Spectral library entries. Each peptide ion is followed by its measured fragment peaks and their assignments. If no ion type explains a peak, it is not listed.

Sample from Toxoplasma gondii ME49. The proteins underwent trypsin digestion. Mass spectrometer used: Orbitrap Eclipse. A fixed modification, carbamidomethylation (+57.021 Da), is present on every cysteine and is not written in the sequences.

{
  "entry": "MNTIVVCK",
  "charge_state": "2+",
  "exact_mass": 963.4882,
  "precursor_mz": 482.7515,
  "peakList": [[104.052,999,"immonium M"],[307.144,995,"y2"],[505.281,789,"y4"],[406.212,683,"y3"],[719.412,394,"y6"],[86.096,368,"immonium L/I"],[246.091,353,"b2"],[129.102,307,"y1-H2O"],[618.364,292,"y5"],[833.454,261,"y7"],[147.113,208,"y1"],[84.080,185,"immonium K-NH3"],[229.064,174,"b2-NH3"],[329.129,160,"b3-H2O"],[133.043,148,"immonium C(cam)"],[216.098,147,"internal-NT"],[347.139,145,"b3"],[329.182,143,"internal-NTI"],[215.139,131,"internal-TI"],[314.208,131,"internal-TIV"],[187.144,119,"internal-TI-CO"],[289.132,117,"y2-H2O"],[130.086,115,"y1-NH3"],[816.429,108,"y7-NH3"],[260.106,107,"internal-VC"]]
}
Probability: 99%

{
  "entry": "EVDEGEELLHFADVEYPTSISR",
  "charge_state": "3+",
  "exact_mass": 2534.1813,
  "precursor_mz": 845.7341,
  "peakList": [[660.370,999,"y6"],[201.123,882,"a2"],[823.433,514,"y7"],[1032.510,486,"y18++ M+1"],[1154.045,456,"y20++"],[952.477,389,"y8"],[1237.612,377,"y11"],[1384.676,371,"y12"],[1032.013,319,"y18++"],[136.075,252,"immonium Y"],[1522.736,246,"y13 M+1"],[1051.546,221,"y9"],[1521.740,218,"y13"],[1166.577,202,"y10"],[761.373,200,"y13++"],[245.077,195,"internal-DE"],[330.688,187,"y6++"],[563.317,166,"y5"],[412.220,163,"y7++"],[1466.649,159,"b13-H2O"],[175.119,152,"y1"],[217.082,133,"internal-DE-CO"],[462.270,126,"y4"],[229.118,122,"b2"],[1145.536,121,"y20-NH3++"],[1484.658,119,"b13"]]
}
Probability: 99%

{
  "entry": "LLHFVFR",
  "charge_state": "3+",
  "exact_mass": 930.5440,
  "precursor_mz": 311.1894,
  "peakList": [[110.071,999,"immonium H"],[86.096,699,"immonium L/I"],[568.323,600,"y4"],[120.081,447,"immonium F"],[175.119,289,"y1"],[251.150,245,"internal-LH"],[421.256,220,"y3"],[305.161,213,"y2-NH3"],[322.187,144,"y2"],[219.149,138,"internal-FV-CO"],[223.155,138,"internal-LH-CO"],[353.195,134,"y5++"],[257.140,121,"internal-HF-CO"],[247.144,99,"internal-FV"],[158.092,89,"y1-NH3"],[285.135,81,"internal-HF"],[705.380,37,"y5"],[364.234,35,"b3"],[398.218,34,"internal-LHF"],[112.087,33,"immonium R-NH3"],[404.229,27,"y3-NH3"]]
}
Probability: 99%